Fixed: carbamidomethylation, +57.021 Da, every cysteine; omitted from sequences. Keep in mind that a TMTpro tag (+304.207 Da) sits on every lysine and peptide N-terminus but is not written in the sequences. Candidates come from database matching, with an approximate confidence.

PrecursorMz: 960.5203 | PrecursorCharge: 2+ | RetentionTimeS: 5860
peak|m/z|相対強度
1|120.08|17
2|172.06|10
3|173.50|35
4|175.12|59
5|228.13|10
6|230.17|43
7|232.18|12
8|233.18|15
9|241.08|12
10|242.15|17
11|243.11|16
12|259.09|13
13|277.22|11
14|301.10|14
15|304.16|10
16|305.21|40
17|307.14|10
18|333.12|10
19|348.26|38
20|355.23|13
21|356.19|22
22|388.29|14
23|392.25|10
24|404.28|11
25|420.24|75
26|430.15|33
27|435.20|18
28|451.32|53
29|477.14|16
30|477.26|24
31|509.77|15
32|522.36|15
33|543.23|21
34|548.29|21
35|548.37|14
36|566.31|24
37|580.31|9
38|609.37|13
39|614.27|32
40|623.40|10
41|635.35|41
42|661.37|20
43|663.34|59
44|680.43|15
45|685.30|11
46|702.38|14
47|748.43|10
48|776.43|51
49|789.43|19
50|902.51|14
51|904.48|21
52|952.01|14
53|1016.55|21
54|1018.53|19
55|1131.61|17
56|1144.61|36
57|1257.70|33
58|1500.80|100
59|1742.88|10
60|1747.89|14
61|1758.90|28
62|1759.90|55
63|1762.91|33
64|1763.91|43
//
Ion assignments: 175.12 y1 +R | 304.16 y2 +E | 435.20 y3 +M | 548.29 y4 +L | 661.37 y5 +L | 789.43 y6 +Q | 902.51 y7 +L | 1016.55 y8 +N | 1144.61 y9 +Q | 1257.70 y10 +I | 1500.80 y12 +GW | 420.24 b1 +D | 477.26 b2 +G | 663.34 b3 +W | 776.43 b4 +I | 904.48 b5 +Q | 1018.53 b6 +N | 1131.61 b7 +L | 392.25 a1 | 635.35 a3 | 748.43 a4 | 952.01 precursor-NH3(2+) | 228.13 int. NL | 242.15 int. IQ | 243.11 int. QN | 355.23 int. LQL | 356.19 int. IQN | 305.21 intact tag
ID: DGWIQNLQLLMER
Est. probability: 99%
Alternatives: -
Modified residues: only the fixed ones; Theoretical neutral mass: 1919.0260 Da; Error: +0.0 ppm; Matched intensity: 52%; Neutral mass: 1919.026 Da; Stretches of unproven order: none

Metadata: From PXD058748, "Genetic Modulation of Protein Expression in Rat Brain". Derived from Rattus norvegicus. Sample conditions: material: whole brain. Peptides were produced with trypsin as the protease. Spectra were acquired by HCD fragmentation; the instrument was Orbitrap Fusion.